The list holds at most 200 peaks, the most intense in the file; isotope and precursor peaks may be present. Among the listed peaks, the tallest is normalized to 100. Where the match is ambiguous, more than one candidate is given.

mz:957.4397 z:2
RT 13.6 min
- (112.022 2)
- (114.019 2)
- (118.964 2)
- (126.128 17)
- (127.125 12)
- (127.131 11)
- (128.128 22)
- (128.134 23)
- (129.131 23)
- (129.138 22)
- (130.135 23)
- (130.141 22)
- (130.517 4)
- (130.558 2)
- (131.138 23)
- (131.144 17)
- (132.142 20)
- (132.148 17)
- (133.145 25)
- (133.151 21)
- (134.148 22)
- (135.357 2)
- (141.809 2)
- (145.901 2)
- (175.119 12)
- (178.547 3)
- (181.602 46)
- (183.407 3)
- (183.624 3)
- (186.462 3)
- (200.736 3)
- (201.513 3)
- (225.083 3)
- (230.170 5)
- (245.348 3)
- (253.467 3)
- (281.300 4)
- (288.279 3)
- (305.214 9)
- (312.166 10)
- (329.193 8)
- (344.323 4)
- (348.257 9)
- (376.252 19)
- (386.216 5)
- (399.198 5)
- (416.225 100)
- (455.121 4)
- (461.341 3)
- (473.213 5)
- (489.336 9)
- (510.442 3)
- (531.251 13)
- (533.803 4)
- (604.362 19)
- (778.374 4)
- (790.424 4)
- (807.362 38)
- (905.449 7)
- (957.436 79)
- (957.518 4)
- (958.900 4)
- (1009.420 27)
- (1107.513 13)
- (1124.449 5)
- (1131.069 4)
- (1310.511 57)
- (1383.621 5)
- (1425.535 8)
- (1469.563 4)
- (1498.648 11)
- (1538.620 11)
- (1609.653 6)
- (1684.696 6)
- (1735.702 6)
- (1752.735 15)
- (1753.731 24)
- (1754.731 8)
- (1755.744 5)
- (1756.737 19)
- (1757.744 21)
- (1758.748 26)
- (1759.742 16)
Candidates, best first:
1. [+304.2071]-ALDGEDSDFEDSPGR | 0.99
Mods: a TMTpro tag on the N-terminus; Theoretical neutral mass: 1912.8611 Da; Matched intensity: 73%; Organism: Mus musculus
Peak identities:
126.13	tag reporter
127.13	tag reporter
127.13	tag reporter
128.13	tag reporter
128.13	tag reporter
129.13	tag reporter
129.14	tag reporter
130.14	tag reporter
130.14	tag reporter
131.14	tag reporter
131.14	tag reporter
132.14	tag reporter
132.15	tag reporter
133.15	tag reporter
133.15	tag reporter
134.15	tag reporter
175.12	y1
305.21	tag ion
312.17	y3-NH3
329.19	y3
348.26	a1
376.25	b1
399.20	y4-NH3
416.23	y4
461.34	a2
489.34	b2
531.25	y5
604.36	b3
790.42	b5
807.36	y7
905.45	b6
957.44	precursor++
1009.42	y9
1107.51	b8
1124.45	y10
1310.51	y12
1383.62	b10
1425.54	y13
1498.65	b11
1538.62	y14

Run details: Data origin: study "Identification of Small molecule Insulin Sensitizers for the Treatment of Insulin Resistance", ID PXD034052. This one is from Mus musculus. Experimental condition: multiplex: pooled TMTpro-16plex channels of mixed experimental conditions. enzyme=trypsin. Fragmentation by HCD; spectra measured on Orbitrap Eclipse.